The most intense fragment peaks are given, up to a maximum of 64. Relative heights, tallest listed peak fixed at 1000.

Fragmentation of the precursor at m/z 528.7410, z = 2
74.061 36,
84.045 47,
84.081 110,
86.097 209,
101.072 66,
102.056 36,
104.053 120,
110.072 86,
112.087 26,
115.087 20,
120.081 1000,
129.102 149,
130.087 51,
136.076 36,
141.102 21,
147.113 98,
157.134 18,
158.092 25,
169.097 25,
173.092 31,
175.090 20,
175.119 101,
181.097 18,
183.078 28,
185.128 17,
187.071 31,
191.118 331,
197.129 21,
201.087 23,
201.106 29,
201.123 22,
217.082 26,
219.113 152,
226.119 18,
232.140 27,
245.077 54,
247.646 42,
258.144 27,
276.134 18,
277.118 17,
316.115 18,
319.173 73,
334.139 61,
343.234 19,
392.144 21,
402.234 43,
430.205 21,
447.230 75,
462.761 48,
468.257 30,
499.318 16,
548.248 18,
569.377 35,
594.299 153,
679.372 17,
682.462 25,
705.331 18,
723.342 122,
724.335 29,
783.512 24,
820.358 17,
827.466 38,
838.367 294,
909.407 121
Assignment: FADEFQSGR
P(correct): 99%
Modifications: none
Molecular formula: C46H65N13O16
Mass error: +0.2 ppm
Source protein: Peptidyl-prolyl cis-trans isomerase (MXAN_3763, Q1D5X8)
Location: 154-162
Protein's organism: Myxococcus xanthus
Precursor neutral mass: 1055.467 Da
Fragment annotation:
84.045 immonium E-H2O
101.072 immonium Q
102.056 immonium E
112.087 immonium R-NH3
120.081 immonium F
158.092 y(1)-NH3
175.119 y(1)
187.071 internal-AD
191.118 a(2)
217.082 internal-DE-CO
219.113 b(2)
232.140 y(2)
245.077 internal-DE
276.134 internal-FQ
277.118 internal-EF
316.115 internal-ADE
319.173 y(3)
334.139 b(3)
392.144 internal-DEF
430.205 y(4)-NH3
447.230 y(4)
594.299 y(5)
705.331 y(6)-H2O
723.342 y(6)
820.358 y(7)-H2O
838.367 y(7)
909.407 y(8)

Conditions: Species of origin: Myxococcus xanthus DK 1622. Cells lysed in 2% SLS at 95 °C, reduced (TCEP), alkylated (iodoacetamide), acetone precipitated, trypsin digested, C18 desalted; nanoLC C18 120 min gradient on Q Exactive Plus, data-dependent MS/MS, label-free quantification (iBAQ). Sample conditions: strain: DK1622 derivative. Protein cleavage by trypsin.